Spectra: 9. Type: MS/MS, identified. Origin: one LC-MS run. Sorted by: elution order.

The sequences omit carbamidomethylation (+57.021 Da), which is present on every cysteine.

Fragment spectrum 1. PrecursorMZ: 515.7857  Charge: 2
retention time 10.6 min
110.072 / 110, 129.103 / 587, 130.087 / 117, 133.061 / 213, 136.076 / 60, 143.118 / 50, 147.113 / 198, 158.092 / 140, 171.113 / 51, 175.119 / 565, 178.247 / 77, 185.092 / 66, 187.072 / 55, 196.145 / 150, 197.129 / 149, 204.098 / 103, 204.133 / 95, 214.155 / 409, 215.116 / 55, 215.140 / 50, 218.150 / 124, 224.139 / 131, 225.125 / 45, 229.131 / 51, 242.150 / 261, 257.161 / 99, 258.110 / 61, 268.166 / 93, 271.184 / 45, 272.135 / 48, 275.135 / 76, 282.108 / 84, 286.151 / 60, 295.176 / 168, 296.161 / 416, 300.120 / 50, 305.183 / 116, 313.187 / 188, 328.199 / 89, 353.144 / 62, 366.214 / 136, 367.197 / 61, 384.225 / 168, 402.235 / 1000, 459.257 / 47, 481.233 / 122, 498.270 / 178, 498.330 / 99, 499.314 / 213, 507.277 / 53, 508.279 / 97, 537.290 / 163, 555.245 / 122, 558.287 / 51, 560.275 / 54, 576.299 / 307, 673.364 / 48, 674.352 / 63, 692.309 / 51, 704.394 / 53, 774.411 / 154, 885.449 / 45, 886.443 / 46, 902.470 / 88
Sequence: KQTLANAER
Confidence: high, 99%
Theoretical neutral mass: 1029.5567 Da
Cleavages seen: 5 of 8
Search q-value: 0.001
Peak labels:
* 175.119 = y1
* 774.411 = y7
* 158.092 = y1-17
* 257.161 = b2
* 902.470 = y8
* 286.151 = y2-18
* 560.275 = y5
* 507.277 = p-17^2
* 673.364 = y6
* 885.449 = y8-17

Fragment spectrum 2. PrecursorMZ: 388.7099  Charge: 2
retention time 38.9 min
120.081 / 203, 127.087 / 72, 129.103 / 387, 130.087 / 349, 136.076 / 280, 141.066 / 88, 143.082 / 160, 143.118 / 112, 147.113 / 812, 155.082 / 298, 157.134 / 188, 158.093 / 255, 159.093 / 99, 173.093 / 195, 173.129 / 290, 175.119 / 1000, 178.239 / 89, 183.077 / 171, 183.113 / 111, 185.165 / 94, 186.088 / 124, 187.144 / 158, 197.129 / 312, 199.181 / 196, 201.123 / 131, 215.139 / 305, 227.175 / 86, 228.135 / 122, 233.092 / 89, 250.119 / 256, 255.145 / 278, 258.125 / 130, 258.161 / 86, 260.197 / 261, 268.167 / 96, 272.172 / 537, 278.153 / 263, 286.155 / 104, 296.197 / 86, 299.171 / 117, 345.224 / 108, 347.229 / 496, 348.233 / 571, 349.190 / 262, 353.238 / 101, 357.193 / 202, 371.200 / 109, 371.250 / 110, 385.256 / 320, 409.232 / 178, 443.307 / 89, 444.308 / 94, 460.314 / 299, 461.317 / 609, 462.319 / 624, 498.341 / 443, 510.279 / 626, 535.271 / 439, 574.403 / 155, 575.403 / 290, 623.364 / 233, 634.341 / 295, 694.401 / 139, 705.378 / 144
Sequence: AAVWAMK
Confidence: high, 99%
Theoretical neutral mass: 775.4051 Da
Cleavages seen: 6 of 6
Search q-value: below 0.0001
Species: Moorella thermoacetica
Peak labels:
* 147.113 = y1
* 535.271 = y4
* 129.103 = y1-18
* 130.087 = y1-17
* 634.341 = y5
* 278.153 = y2
* 349.190 = y3
* 143.082 = b2
* 705.378 = y6
* 159.093 = immonium W
Likely interfering peptide: ELLNAITHPR/3 at m/z 388.56, with y1 175.119, y2 272.172, y3 409.232, y4 510.279, y5 623.364, y6 694.401

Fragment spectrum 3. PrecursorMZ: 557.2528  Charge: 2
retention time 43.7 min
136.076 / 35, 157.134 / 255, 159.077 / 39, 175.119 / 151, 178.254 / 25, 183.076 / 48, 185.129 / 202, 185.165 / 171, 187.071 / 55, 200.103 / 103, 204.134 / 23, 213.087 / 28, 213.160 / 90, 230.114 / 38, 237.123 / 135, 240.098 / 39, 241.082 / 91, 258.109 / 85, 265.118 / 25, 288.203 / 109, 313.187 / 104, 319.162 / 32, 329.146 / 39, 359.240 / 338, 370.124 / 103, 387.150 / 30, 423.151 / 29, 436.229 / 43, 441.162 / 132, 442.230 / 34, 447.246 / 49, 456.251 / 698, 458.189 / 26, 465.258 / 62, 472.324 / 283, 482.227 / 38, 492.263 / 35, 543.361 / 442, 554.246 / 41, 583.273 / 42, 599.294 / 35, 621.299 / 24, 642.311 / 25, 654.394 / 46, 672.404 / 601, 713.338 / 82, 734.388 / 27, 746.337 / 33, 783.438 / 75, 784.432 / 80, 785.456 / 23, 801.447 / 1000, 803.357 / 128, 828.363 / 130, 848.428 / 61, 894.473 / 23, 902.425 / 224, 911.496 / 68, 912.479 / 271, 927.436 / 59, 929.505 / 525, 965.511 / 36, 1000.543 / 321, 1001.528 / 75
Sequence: GEVDNYFNR
Confidence: fairly high, 90%
Theoretical neutral mass: 1112.4887 Da
Cleavages seen: 6 of 8
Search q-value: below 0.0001
Peak labels:
* 175.119 = y1
* 828.363 = y6
* 713.338 = y5
* 927.436 = y7
* 187.071 = b2
* 436.229 = y3
* 159.077 = a2
* 136.076 = immonium Y
* 599.294 = y4
Likely interfering peptide: LAQEEALALR/2 at m/z 557.32, with b2 185.129, y2 288.203, b3 313.187, y3 359.240, b4 442.230, y4 472.324, y5 543.361, b6 642.311, y6 672.404, y7 801.447, y8 929.505, y9 1000.543

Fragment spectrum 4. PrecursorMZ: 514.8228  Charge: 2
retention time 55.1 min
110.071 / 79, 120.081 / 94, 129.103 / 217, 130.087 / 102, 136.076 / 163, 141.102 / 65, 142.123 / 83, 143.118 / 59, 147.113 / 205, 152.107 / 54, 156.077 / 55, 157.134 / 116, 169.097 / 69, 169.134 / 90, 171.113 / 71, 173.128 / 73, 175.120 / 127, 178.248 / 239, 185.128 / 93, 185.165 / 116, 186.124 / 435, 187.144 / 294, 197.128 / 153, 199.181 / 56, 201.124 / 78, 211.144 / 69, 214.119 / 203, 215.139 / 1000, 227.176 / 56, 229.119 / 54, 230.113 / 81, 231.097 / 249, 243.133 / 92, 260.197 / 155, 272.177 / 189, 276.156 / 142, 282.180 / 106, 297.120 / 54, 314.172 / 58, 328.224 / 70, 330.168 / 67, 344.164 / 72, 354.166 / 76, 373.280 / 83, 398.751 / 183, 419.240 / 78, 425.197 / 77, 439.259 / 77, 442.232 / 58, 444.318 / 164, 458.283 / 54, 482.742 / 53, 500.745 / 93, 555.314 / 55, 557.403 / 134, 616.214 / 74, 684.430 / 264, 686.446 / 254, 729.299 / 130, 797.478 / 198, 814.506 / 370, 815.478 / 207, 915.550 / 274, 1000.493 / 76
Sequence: LTQEIALLK
Confidence: high, 99%
Theoretical neutral mass: 1027.6277 Da
Cleavages seen: 8 of 8
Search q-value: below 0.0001
Peak labels:
* 215.139 = b2
* 814.506 = y7
* 187.144 = a2
* 915.550 = y8
* 686.446 = y6
* 129.103 = y1-18
* 147.113 = y1
* 797.478 = y7-17
* 398.751 = y7-18^2
* 444.318 = y4
* 260.197 = y2
* 197.128 = b2-18
* 557.403 = y5
* 157.134 = internal IA-28
* 130.087 = y1-17
* 185.128 = internal IA
* 243.133 = internal EI
* 373.280 = y3
* 230.113 = internal TQ
* 442.232 = internal QEIA
* 314.172 = internal EIA
* 227.176 = internal LL
* 199.181 = internal LL-28
* 458.283 = y8^2

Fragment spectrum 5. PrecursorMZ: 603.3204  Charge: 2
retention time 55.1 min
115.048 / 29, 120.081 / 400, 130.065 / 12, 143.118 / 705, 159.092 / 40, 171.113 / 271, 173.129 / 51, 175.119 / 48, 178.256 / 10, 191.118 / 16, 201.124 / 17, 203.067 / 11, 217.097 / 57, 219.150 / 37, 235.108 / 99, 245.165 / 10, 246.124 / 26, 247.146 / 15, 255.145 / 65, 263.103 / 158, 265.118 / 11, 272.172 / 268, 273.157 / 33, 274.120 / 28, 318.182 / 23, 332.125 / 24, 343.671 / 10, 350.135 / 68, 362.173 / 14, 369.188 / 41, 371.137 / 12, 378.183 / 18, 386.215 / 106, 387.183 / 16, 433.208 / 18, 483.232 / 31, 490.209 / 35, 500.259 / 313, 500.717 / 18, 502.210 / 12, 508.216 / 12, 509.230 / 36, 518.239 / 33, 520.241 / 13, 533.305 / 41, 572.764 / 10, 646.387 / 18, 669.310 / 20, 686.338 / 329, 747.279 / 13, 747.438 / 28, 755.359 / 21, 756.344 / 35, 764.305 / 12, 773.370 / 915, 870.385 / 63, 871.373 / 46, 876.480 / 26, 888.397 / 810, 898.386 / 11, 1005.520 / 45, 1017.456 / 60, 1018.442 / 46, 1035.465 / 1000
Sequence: SLEETLGTSIR
Confidence: fairly high, 90%
Theoretical neutral mass: 1204.6299 Da
Cleavages seen: 6 of 10
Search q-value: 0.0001
Peak labels:
* 173.129 = a2
* 175.119 = y1
* 1005.520 = y9
* 533.305 = y5
* 747.438 = y7
* 876.480 = y8
* 646.387 = y6
* 201.124 = b2
Likely interfering peptide: AVFDSWNNPR/2 at m/z 603.29, with b2 171.113, y2 272.172, b3 318.182, y3 386.215, b4 433.208, y4 500.259, b5 520.241, y5 686.338, y6 773.370, y7 888.397, y8 1035.465

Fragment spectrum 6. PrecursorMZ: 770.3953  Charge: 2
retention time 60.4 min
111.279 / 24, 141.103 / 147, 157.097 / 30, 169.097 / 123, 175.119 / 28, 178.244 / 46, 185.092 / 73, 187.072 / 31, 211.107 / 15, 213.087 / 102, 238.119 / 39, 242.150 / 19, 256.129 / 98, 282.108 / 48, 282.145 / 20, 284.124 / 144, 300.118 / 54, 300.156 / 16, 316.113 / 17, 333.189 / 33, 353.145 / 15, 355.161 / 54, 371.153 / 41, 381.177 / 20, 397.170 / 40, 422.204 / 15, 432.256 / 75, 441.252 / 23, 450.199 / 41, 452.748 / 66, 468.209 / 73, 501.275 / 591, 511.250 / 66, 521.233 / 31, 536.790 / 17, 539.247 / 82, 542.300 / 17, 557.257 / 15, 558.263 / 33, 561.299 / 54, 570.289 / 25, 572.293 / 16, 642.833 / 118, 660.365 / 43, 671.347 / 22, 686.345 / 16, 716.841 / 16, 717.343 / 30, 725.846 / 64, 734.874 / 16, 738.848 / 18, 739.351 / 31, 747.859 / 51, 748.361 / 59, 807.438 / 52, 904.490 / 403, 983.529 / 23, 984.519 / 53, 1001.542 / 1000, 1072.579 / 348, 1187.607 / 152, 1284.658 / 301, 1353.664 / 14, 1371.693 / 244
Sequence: APSPDAPPFVEVGTR
Confidence: high, 99%
Theoretical neutral mass: 1538.7729 Da
Cleavages seen: 13 of 14
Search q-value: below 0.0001
Peak labels:
* 1001.542 = y9
* 501.275 = y9^2
* 904.490 = y8
* 1072.579 = y10
* 1284.658 = y12
* 1371.693 = y13
* 1187.607 = y11
* 141.103 = a2
* 284.124 = internal PDA
* 169.097 = b2
* 642.833 = y12^2
* 213.087 = internal PD
* 256.129 = b3
* 539.247 = b6
* 432.256 = y4
* 468.209 = b5
* 185.092 = internal PS
* 452.748 = y8^2
* 511.250 = a6
* 561.299 = y5
* 300.118 = internal SPD
* 984.519 = y9-17
* 807.438 = y7
* 282.108 = internal SPD-18
* 660.365 = y6
* 450.199 = b5-18
* 397.170 = internal PSPD
* 238.119 = b3-18
* 333.189 = y3
* 187.072 = internal DA
* 521.233 = b6-18
* 157.097 = internal VG
* 175.119 = y1
* 570.289 = internal PPFVE
* 441.252 = internal PPFV
* 983.529 = y9-18
* 381.177 = internal PDAP
* 282.145 = internal PSP
* 536.790 = y10^2
* 686.345 = y13^2
* 734.874 = y14^2

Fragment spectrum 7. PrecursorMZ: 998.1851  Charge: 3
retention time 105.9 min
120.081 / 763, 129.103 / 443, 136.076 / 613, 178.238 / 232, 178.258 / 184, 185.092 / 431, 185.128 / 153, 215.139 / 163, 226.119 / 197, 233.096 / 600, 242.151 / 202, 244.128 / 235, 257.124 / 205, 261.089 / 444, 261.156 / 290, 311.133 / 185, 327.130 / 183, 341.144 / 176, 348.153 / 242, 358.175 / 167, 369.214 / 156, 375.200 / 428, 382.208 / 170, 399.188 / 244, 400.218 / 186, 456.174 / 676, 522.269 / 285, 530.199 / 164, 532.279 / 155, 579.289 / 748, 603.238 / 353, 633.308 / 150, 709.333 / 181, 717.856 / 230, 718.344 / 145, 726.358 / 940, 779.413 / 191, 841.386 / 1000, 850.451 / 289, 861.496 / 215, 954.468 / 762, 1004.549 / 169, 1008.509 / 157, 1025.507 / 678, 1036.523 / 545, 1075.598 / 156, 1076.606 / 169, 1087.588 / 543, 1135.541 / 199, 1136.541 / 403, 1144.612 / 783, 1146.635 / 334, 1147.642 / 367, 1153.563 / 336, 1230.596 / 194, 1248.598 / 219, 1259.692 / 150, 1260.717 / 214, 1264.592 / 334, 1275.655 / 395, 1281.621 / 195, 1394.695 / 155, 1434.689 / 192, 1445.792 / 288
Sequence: SLGADHVVAWPTAEIAVMGPEGAANIIFR
Confidence: fairly high, 90%
Theoretical neutral mass: 2991.5277 Da
Cleavages seen: 8 of 28
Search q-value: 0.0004
Peak labels:
* 1144.612 = y11
* 120.081 = immonium F
* 1036.523 = b10
* 1087.588 = y10
* 1275.655 = y12
* 850.451 = b9
* 717.856 = b14^2
* 861.496 = y8
* 779.413 = b8

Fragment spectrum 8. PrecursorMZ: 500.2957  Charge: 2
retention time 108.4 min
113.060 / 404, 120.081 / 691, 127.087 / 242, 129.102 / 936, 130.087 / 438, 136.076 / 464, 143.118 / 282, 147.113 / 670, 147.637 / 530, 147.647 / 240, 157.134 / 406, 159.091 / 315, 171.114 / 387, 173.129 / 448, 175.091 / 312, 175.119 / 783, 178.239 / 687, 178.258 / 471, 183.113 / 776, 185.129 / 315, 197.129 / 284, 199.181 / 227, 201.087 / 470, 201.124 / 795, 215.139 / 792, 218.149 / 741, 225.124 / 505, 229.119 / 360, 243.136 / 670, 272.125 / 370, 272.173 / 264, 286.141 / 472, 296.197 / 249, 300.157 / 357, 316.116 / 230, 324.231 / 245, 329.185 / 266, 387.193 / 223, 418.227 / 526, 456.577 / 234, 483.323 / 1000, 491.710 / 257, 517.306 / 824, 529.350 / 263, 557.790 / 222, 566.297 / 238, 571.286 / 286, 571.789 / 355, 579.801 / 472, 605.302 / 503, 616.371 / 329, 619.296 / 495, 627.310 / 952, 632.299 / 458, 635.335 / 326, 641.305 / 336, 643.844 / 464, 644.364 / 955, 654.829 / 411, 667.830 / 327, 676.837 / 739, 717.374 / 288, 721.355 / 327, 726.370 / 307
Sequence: [Acetyl]-SLLDALLGR
Confidence: fairly high, 90%
Theoretical neutral mass: 998.5760 Da
Cleavages seen: 4 of 8
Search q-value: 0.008
Peak labels:
* 644.364 = y6
* 215.139 = a2
* 175.119 = y1
* 243.136 = b2
* 225.124 = b2-18
* 529.350 = y5

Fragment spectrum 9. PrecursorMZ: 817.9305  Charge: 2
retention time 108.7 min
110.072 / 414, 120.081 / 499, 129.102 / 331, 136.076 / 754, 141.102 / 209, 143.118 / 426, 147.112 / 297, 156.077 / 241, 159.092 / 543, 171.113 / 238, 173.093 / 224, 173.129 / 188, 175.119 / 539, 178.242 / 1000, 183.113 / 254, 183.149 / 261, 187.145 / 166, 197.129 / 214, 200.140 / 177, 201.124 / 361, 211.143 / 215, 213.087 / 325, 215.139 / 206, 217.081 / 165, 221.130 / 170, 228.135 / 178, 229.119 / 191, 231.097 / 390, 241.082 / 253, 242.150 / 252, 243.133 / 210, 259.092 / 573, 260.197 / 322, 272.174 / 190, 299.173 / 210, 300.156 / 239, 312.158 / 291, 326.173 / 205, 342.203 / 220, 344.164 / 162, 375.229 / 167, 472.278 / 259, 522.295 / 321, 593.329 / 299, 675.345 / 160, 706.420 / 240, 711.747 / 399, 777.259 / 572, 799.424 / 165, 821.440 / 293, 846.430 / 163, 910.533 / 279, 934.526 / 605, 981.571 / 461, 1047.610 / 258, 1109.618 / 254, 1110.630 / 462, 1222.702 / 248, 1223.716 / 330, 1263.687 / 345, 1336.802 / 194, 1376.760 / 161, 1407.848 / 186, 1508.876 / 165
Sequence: EEIDTLLDIAFDLK
Confidence: high, 99%
Theoretical neutral mass: 1633.8451 Da
Cleavages seen: 11 of 13
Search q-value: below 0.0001
Peak labels:
* 934.526 = y8
* 259.092 = b2
* 120.081 = immonium F
* 231.097 = a2
* 1263.687 = y11
* 129.102 = y1-18
* 260.197 = y2
* 522.295 = y4
* 593.329 = y5
* 147.112 = y1
* 821.440 = y7
* 1047.610 = y9
* 241.082 = b2-18
* 706.420 = y6
* 300.156 = internal DIA
* 342.203 = internal LLD
* 375.229 = y3
* 1376.760 = y12
Likely interfering peptide: GILWEAVTATALLQAGAHILLMR/3 at m/z 816.80, with b2 171.113, y1 175.119, y8 910.533, y9 981.571, y10 1109.618, y11 1222.702

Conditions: organism=Moorella thermoacetica ATCC 39073. Conditions of this sample: strain: ATCC 39073. Proteolysis: trypsin. The measurements used Orbitrap Fusion Lumos as the mass spectrometer and HCD for fragmentation.